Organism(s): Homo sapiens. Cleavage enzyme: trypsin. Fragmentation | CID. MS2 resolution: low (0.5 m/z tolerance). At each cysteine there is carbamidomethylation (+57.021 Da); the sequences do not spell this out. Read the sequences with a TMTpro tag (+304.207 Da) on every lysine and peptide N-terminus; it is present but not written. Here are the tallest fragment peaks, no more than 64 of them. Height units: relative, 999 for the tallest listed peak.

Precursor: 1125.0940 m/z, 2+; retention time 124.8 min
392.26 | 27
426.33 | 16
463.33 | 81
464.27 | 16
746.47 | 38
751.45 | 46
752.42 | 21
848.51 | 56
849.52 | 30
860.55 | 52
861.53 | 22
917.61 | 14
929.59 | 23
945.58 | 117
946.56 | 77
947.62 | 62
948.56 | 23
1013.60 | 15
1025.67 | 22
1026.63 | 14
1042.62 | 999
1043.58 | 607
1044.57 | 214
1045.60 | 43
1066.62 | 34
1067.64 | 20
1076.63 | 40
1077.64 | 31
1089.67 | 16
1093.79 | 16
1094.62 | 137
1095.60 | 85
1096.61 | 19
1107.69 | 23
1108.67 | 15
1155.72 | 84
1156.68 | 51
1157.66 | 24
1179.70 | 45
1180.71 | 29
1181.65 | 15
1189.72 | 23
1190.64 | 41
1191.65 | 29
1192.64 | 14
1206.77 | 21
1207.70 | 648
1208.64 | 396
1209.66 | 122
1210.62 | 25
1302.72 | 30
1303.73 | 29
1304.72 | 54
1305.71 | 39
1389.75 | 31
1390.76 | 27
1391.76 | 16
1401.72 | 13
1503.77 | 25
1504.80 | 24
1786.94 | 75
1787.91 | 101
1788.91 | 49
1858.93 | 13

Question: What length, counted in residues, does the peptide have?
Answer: 18 residues long.

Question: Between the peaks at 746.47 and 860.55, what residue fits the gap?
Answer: The peaks are 114.08 apart, matching asparagine (N) with residue mass 114.04.

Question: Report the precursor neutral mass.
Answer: 2248.173 Da, where the mass equals 2 times (m/z − 1.00728).

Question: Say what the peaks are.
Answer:
ion	m/z
y4	426.33
y7	751.45
y8	848.51
y9	945.58
y10	1042.62
y11	1155.72
y12	1302.72
y13	1389.75
y14	1503.77
y16	1786.94
b1	392.26
b2	463.33
b4	746.47
b5	860.55
b7	1094.62
b8	1207.70
b9	1304.72
b10	1401.72
y10-NH3	1025.67
b7-H2O	1076.63
b8-H2O	1189.72
b8-NH3	1190.64
a7	1066.62
a8	1179.70
b2+i	464.27
y8+i	849.52
b5+i	861.53
y9+i	946.56
y10-NH3+i	1026.63
y10+i	1043.58
b7+i	1095.60
y11+i	1156.68
b8-NH3+i	1191.65
b8+i	1208.64
y12+i	1303.73
b9+i	1305.71
y13+i	1390.76
y14+i	1504.80
y16+i	1787.91

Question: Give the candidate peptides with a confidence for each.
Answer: SAPWNSFLPPPPPMPGPR 99%

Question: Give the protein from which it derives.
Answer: Survival motor neuron protein (SMN1, Q16637), residues 187 to 204.

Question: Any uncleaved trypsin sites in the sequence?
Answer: The peptide contains none.

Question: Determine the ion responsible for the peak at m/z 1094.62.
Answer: The ion b7 accounts for m/z 1094.62: the first 7 residues (SAPWNSF), charge 1+.